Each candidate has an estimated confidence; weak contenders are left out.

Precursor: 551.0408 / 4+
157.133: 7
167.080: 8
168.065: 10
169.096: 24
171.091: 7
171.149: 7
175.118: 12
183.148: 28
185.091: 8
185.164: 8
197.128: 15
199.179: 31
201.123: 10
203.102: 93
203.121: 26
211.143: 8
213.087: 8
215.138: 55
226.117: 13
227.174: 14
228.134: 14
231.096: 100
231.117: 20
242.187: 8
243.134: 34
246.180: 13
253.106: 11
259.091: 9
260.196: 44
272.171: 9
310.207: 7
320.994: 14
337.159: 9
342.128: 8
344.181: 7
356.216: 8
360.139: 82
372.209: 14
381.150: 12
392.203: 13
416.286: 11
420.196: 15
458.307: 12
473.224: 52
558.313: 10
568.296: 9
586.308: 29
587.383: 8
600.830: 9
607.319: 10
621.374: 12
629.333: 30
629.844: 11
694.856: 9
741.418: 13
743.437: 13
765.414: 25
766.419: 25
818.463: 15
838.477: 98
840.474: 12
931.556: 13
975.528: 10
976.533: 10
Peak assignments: 231.096 b2; 838.477 y8; 203.102 a2; 360.139 b3; 215.138 internal EL-CO; 473.224 b4; 260.196 y2; 243.134 internal EL; 199.179 internal LL-CO; 629.333 y12^2+; 586.308 b5; 420.196 internal GPQH; 227.174 internal LL; 228.134 internal LN; 226.117 internal PQ; 741.418 y7; 416.286 y4; 976.533 y9 isotope; 558.313 a5; 975.528 y9; 600.830 y11^2+; 694.856 y13^2+; 259.091 internal EE; 568.296 b5-H2O; 213.087 b2-H2O; 242.187 y2-H2O; 342.128 b3-H2O; 185.091 internal PS; 167.080 internal PS-H2O; 356.216 internal ELL
Shortlist:
1. TEELLLNMGPQHPSTHGVLK - 0.99
Modified residues: none
Formula: C96H157N27O30S
Bonds covered: 12 of 19

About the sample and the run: The sample material stems from Nitrospira marina Nb-295. Sample conditions: strain: Nb-295; material: cells. Cleavage enzyme: trypsin. Instrument for these spectra: Q Exactive.